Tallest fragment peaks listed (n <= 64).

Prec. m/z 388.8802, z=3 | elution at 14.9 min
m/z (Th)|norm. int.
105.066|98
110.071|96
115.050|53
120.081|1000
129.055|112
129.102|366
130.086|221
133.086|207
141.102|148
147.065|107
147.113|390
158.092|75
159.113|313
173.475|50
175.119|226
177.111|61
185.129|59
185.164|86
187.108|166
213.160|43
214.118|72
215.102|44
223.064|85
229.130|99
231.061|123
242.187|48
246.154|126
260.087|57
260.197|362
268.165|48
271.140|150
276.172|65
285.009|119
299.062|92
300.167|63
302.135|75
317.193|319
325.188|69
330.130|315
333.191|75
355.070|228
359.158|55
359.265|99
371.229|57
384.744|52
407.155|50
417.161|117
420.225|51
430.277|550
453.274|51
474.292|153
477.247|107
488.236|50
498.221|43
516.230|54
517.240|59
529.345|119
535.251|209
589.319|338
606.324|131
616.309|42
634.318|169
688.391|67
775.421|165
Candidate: FK(+114.04)SVDDVIK 0.99
Modified residues: a diglycine remnant of ubiquitin on K2 | Chemical formula: C52H85N13O17 | Calculated mass: 1163.6186 Da | Precursor error: +0.1 ppm | Cleavages seen: 7 of 8 | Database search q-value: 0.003 | Protein's organism: Mus musculus | Measured neutral mass: 1163.619 Da | Order not fixed by the main ion series: F1-K2
Peak identities: {"120.081": "imm(F)", "129.102": "y1-H2O", "130.086": "y1-NH3", "147.113": "y1", "242.187": "y2-H2O", "260.197": "y2", "302.135": "int SVD", "330.130": "int VDD", "359.265": "y3", "417.161": "int SVDD", "474.292": "y4", "477.247": "b3", "589.319": "y5", "688.391": "y6", "775.421": "y7"}
Looks chimeric with: KFSGDVVLAAR [z=3] - y1 175.119, y2 246.154, b2 276.172, y3 317.193, b4 420.225, y4 430.277, y5 529.345, b5 535.251, b6 634.318

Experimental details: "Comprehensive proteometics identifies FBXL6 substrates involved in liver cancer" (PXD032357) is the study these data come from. Species sampled: Mus musculus. Experimental condition: material: liver tissue; health: hepatocellular carcinoma. The protease used was trypsin. Instrument = Orbitrap Fusion; fragmentation = HCD.